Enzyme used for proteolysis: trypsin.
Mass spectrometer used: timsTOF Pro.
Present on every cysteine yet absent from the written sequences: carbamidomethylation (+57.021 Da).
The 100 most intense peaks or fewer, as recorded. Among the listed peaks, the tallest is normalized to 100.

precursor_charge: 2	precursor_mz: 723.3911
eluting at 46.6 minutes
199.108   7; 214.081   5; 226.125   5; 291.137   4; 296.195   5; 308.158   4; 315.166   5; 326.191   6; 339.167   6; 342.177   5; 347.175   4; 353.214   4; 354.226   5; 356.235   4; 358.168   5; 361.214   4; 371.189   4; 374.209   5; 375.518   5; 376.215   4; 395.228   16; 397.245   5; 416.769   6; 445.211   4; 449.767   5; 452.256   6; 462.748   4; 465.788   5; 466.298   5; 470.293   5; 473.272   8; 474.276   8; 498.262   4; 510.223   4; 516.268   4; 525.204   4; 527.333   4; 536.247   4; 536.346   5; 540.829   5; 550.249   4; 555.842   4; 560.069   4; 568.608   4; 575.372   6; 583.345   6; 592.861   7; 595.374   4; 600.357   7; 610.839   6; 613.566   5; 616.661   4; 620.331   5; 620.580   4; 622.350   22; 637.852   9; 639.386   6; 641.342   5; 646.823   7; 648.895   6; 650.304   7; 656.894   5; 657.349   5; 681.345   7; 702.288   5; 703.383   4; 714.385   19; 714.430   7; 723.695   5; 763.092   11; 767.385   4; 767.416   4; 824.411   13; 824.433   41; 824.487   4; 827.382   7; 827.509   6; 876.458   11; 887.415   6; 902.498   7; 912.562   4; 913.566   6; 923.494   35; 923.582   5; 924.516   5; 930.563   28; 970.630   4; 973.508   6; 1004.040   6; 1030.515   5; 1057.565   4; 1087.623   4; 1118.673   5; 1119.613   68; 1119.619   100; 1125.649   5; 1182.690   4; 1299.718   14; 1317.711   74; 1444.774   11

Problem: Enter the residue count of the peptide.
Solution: The peptide is 15 residues long.

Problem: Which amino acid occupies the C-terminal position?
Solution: The residue is lysine (K).

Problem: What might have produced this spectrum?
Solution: GAPTPVVGFFSAAPK - 0.99

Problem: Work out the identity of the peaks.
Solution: 1119.619 y11, 1317.711 y13, 824.433 y8, 923.494 y9, 622.350 b7, 714.385 prec-H2O++, 395.228 internal-PTPV, 1299.718 y13-H2O, 473.272 y5, 610.839 y12++, 973.508 b10, 397.245 internal-TPVV, 620.331 y6, 296.195 internal-PVV, 767.416 y7

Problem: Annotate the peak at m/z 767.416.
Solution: The m/z 767.416 peak is y7, meaning the last 7 residues (FFSAAPK), charge 1+.

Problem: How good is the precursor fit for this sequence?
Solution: Taking 723.3930 as the calculated m/z, the error equals -2.6 ppm.